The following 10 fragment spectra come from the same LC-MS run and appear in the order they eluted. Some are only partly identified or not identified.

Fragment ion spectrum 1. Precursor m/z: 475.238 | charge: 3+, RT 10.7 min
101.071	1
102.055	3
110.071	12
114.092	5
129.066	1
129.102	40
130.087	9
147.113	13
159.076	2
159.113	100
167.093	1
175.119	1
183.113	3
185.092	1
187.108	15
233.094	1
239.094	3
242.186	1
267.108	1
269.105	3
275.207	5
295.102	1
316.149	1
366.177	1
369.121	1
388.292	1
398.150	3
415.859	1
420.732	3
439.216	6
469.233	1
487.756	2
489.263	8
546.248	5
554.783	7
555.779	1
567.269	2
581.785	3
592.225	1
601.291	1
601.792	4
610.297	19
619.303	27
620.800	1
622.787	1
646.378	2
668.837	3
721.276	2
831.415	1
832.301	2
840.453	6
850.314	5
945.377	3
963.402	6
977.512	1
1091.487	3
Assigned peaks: {"Imm-E": 102.055, "Imm-H": 110.071, "y1-H2O": 129.102, "y1-NH3": 130.087, "y1": 147.113, "a2": 159.113, "b2": 187.108, "LK internal": 242.186, "MH internal": 269.105, "y2": 275.207, "b3": 316.149, "y3": 388.292, "EMH internal": 398.150, "y6 2+": 420.732, "prec-H2O 3+": 469.233, "y7 2+": 489.263, "y8 2+": 554.783, "EMHH[Carbamidomethyl] internal": 592.225, "y9-H2O 2+": 610.297, "y9 2+": 619.303, "y5": 646.378, "y10 2+": 668.837, "y6": 840.453, "y7": 977.512}
Best match: SVEMHH[Carbamidomethyl]EELKK
Confidence: 75%

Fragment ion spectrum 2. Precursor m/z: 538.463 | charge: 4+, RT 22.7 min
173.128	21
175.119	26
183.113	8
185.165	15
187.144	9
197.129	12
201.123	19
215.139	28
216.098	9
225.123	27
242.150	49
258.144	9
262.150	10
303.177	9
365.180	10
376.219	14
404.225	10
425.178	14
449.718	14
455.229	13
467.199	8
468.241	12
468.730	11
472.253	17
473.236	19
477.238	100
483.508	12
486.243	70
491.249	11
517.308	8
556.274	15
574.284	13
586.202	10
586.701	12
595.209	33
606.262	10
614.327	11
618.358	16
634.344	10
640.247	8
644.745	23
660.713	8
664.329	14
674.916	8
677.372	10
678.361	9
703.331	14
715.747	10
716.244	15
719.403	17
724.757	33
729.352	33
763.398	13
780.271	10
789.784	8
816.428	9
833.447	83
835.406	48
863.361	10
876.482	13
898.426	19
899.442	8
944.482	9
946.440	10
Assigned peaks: {"b2-NH3": 183.113, "VAA internal": 242.150, "y2-NH3": 258.144, "y3": 376.219, "b5-H2O": 455.229, "b5": 473.236, "y4": 491.249, "b6-H2O": 556.274, "b6": 574.284, "y10-H2O 2+": 586.202, "y10-NH3 2+": 586.701, "y10 2+": 595.209, "y11 2+": 644.745, "b7": 703.331, "y12-H2O 2+": 715.747, "y12-NH3 2+": 716.244, "y12 2+": 724.757, "y13-H2O 2+": 780.271, "b8": 863.361}
Best match: KADGTTEC[Carbamidomethyl]VAANEC[Carbamidomethyl]DDTQK with a calcium ion in place of two protons (+37.947 Da); the site is not settled
Confidence: 40%

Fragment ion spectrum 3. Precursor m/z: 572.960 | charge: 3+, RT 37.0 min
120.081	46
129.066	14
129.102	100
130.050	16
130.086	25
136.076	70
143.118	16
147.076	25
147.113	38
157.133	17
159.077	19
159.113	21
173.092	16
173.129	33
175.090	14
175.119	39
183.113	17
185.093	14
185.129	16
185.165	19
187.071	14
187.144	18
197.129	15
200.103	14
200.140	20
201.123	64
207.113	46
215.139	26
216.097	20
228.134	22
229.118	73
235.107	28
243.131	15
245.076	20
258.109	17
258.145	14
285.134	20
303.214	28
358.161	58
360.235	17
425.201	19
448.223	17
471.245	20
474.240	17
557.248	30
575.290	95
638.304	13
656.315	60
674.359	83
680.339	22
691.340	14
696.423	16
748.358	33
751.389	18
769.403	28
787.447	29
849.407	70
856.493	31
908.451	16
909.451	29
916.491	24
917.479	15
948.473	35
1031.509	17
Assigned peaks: {"Imm-F": 120.081, "y1": 175.119, "VTG internal": 258.145, "y2": 303.214, "b5": 557.248, "b6-H2O": 638.304, "b6": 656.315, "y5": 691.340, "y6": 748.358, "b7-H2O": 751.389, "b7": 769.403, "y7": 849.407, "y8": 948.473}
Best match: HTFGNVLVTGTD[Carbamidomethyl]DKR
Confidence: 35%
Also possible: HTFGNVLVTGTDD[Carbamidomethyl]KR 35%; HTFGNVLVTGTDDK[Carbamidomethyl]R 5%

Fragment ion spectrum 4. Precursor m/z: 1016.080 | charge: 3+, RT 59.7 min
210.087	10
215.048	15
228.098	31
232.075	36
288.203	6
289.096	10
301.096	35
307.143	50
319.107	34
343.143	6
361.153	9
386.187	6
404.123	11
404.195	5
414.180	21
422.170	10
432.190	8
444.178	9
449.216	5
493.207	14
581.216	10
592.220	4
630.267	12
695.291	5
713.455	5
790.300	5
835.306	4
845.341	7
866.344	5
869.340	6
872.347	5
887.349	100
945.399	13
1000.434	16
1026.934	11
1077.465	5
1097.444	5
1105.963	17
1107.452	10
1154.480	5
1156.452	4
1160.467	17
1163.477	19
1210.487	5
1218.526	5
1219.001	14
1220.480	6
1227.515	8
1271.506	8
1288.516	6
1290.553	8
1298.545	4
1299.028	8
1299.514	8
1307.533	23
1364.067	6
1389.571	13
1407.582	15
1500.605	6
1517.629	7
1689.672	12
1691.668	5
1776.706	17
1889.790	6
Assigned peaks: {"b2": 232.075, "C[Carbamidomethyl]Q internal": 289.096, "b3-H2O": 301.096, "y2": 307.143, "b3": 319.107, "C[Carbamidomethyl]SL-H2O internal": 343.143, "C[Carbamidomethyl]SL internal": 361.153, "C[Carbamidomethyl]QD internal": 404.123, "a4": 404.195, "b4-H2O": 414.180, "y3": 422.170, "b4": 432.190, "y7 2+": 444.178, "y4": 493.207, "PC[Carbamidomethyl]HAD internal": 581.216, "b5": 592.220, "y5": 630.267, "y11 2+": 695.291, "y6": 790.300, "b7": 835.306, "y14 2+": 845.341, "y7-H2O": 869.340, "y7": 887.349, "y16 2+": 945.399, "y8": 1000.434, "y17 2+": 1026.934, "y18 2+": 1077.465, "y19-NH3 2+": 1097.444, "y19 2+": 1105.963, "y20-H2O 2+": 1154.480, "y9": 1160.467, "y20 2+": 1163.477, "y21-NH3 2+": 1219.001, "y21 2+": 1227.515, "y10-NH3": 1271.506, "y10": 1288.516, "y22 2+": 1307.533, "y23 2+": 1364.067, "y11": 1389.571, "y24 2+": 1407.582, "y12-NH3": 1500.605, "y12": 1517.629, "y14": 1689.672, "y15": 1776.706, "y16": 1889.790}
Best match: AC[Carbamidomethyl]SLC[Carbamidomethyl]QDGTYLSGDQTQC[Carbamidomethyl]LPC[Carbamidomethyl]HADC[Carbamidomethyl]K isolated at M+1
Confidence: 99%
Chemical formula: C120H189N37O46S5

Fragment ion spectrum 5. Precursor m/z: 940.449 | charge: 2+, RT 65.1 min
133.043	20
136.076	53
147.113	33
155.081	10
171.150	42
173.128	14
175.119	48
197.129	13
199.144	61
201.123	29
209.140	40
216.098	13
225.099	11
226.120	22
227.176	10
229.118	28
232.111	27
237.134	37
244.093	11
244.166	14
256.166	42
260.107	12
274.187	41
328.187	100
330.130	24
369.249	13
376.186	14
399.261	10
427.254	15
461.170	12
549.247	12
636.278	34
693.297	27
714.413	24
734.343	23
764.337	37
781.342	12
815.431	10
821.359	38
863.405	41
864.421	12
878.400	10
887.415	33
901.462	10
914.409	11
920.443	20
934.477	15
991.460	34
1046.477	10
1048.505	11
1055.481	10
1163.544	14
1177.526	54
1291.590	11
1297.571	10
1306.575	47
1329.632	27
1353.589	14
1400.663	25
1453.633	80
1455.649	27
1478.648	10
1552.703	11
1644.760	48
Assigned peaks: {"Imm-C(cam)": 133.043, "a2": 171.150, "y1": 175.119, "b2": 199.144, "VE-CO internal": 201.123, "QS internal": 216.098, "VE internal": 229.118, "y2": 274.187, "b3": 328.187, "EVF internal": 376.186, "a4": 399.261, "b4": 427.254, "y4": 549.247, "y5": 636.278, "y6": 764.337, "y7": 863.405, "y8": 991.460, "y9": 1177.526, "y10": 1306.575, "y11": 1453.633, "y12": 1552.703}
Best match: VVEVFEE[Carbamidomethyl]QVQSC[Carbamidomethyl]DVR
Confidence: 75%

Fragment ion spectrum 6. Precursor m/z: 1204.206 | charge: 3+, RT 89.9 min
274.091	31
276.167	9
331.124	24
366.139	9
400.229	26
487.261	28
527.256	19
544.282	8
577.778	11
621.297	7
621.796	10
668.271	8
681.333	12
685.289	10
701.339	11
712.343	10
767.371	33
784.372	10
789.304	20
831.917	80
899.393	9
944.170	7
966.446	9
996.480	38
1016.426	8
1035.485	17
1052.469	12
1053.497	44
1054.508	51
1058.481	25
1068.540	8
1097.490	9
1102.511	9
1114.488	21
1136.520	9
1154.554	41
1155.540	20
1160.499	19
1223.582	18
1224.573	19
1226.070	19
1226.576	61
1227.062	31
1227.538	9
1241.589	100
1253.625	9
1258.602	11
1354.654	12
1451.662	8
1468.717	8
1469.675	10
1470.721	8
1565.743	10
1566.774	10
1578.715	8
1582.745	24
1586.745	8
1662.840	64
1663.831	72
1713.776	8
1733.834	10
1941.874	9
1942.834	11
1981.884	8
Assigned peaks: {"y2": 276.167, "y5": 712.343, "y15 2+": 831.917, "y9": 1068.540, "b12": 1160.499, "y22 2+": 1226.070, "y11": 1253.625, "y13": 1468.717, "y14": 1565.743, "y15": 1662.840, "y15 13C": 1663.831, "y16": 1733.834}
Best match: C[Carbamidomethyl]AADSDN[Deamidated]GIVGVPNC[Carbamidomethyl]VSC[Carbamidomethyl]APPTNGQGSVIC[Carbamidomethyl]YITR
Confidence: 80%

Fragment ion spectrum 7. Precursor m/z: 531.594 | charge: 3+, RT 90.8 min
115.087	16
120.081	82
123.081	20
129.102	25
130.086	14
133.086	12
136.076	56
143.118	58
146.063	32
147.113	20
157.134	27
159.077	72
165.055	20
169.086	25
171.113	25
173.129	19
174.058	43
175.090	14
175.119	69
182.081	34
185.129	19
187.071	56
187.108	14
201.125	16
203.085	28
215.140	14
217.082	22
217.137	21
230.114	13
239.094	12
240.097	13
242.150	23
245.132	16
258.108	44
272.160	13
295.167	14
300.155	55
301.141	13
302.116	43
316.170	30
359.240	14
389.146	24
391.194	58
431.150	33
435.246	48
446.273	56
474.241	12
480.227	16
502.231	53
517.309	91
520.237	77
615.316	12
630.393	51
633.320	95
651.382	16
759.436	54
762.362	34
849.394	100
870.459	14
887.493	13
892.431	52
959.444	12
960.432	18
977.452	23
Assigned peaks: {"a2": 159.077, "y1": 175.119, "b2": 187.071, "a3": 272.160, "b3": 300.155, "AIM internal": 316.170, "y3": 391.194, "a5": 474.241, "y8-H2O 2+": 480.227, "b5": 502.231, "y4": 520.237, "b6": 615.316, "y5": 633.320, "y6": 762.362, "y7": 849.394, "b9": 959.444, "y8-NH3": 960.432, "y8": 977.452}
Best match: DAIMALQSELESER isolated at M+1
Confidence: 99%
Chemical formula: C65H110N18O26S

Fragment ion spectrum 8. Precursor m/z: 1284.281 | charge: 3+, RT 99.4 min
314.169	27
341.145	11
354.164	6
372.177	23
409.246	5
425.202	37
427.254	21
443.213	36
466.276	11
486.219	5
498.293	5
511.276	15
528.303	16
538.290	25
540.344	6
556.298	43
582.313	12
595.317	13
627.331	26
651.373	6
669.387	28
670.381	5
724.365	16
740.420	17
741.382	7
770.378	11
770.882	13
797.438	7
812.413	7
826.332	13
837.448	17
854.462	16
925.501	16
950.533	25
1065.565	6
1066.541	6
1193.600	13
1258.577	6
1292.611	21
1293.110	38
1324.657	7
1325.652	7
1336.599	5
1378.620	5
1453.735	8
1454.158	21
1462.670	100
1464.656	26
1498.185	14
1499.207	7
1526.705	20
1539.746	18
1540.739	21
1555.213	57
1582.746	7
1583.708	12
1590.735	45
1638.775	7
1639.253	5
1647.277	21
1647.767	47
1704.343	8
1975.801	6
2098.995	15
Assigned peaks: {"LEA internal": 314.169, "PAGD internal": 341.145, "b3-H2O": 354.164, "b3": 372.177, "b4-H2O": 425.202, "LEAL internal": 427.254, "b4": 443.213, "y3": 466.276, "a5": 528.303, "b5-H2O": 538.290, "b5": 556.298, "y4": 595.317, "b6-H2O": 651.373, "b6": 669.387, "y5": 724.365, "b7": 740.420, "y12 2+": 770.378, "y12 2+ 13C": 770.882, "b8": 797.438, "y6": 837.448, "b9": 854.462, "b10": 925.501, "y7": 950.533, "y8": 1065.565, "y9": 1193.600, "y24 2+": 1292.611, "y24 2+ 13C": 1293.110, "y10": 1324.657, "y10 13C": 1325.652, "y26 2+": 1378.620, "y28-NH3 2+": 1454.158, "y28 2+": 1462.670, "y29 2+": 1498.185, "y30 2+": 1526.705, "y12": 1539.746, "y12 13C": 1540.739, "y31 2+": 1555.213, "y32 2+": 1590.735, "y33-NH3 2+": 1638.775, "y33 2+": 1647.277, "y33 2+ 13C": 1647.767, "y18": 2098.995}
Best match: ELEALLAGGAPAGDAGAGNDASSTNVSQMQDILEEYKR isolated at M+2
Confidence: 99%
Chemical formula: C160H258N46O62S

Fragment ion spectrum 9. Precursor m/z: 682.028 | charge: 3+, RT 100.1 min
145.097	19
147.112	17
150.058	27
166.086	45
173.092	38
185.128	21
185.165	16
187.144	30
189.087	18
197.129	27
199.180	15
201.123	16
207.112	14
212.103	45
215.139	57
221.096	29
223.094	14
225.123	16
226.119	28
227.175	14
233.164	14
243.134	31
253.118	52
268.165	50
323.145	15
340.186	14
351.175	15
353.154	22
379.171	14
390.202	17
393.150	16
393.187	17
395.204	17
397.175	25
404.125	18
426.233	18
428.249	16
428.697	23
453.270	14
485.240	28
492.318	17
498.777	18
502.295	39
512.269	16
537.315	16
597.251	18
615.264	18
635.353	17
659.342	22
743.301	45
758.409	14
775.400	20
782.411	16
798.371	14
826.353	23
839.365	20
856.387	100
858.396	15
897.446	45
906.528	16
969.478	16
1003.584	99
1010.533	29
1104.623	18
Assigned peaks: {"y1": 147.112, "a2": 215.139, "b2-H2O": 225.123, "b2": 243.134, "b4-H2O": 397.175, "PNIT internal": 426.233, "y4": 492.318, "y9 2+": 502.295, "PSDLV internal": 512.269, "b6-H2O": 597.251, "b6": 615.264, "PSDLVF internal": 659.342, "b8": 826.353, "y8": 906.528, "y9": 1003.584, "y10": 1104.623}
Best match: ELGDEAPNITPSDLVFVVK isolated at M+1
Confidence: 90%
Chemical formula: C92H147N21O31

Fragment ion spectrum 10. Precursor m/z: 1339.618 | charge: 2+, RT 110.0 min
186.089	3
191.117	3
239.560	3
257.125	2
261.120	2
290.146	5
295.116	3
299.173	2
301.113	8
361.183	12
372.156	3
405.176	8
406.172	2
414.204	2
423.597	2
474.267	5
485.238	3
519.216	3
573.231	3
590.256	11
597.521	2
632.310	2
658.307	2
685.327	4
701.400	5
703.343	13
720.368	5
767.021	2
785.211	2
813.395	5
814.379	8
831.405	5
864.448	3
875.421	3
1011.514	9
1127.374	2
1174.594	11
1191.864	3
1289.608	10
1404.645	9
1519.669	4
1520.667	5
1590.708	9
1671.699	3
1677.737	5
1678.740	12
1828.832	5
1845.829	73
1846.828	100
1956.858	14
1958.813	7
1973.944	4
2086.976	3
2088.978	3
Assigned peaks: {"GQ internal": 186.089, "a2": 191.117, "b3": 290.146, "GQL internal": 299.173, "DGQ internal": 301.113, "y3": 361.183, "b4": 405.176, "y4": 474.267, "b6-NH3": 573.231, "b6": 590.256, "b7-H2O": 685.327, "y6": 701.400, "b7": 703.343, "b8-H2O": 813.395, "b8-NH3": 814.379, "b8": 831.405, "y7": 864.448, "y8": 1011.514, "y9": 1174.594, "y10": 1289.608, "y11": 1404.645, "y12": 1519.669, "y12 13C": 1520.667, "y13": 1590.708, "y14": 1677.737, "y14 13C": 1678.740, "y16": 1845.829, "y16 13C": 1846.828, "y17-NH3": 1956.858, "b18-NH3": 1958.813, "y18": 2086.976}
Best match: AFADGQLQPASADDDYFYNLLADR isolated at M+2
Confidence: 99%
Chemical formula: C119H170N30O41

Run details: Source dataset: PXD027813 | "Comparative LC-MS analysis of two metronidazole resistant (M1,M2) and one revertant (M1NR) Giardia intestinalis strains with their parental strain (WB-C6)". The analysed material came from Giardia lamblia ATCC 50803. Recorded for this sample: material: trophozoite cells; medium: TYI-S-33; strain: WB-C6; genotype: parental, metronidazole sensitive. Peptides were produced with trypsin as the protease. Instrument: Q Exactive Plus; fragmentation: HCD.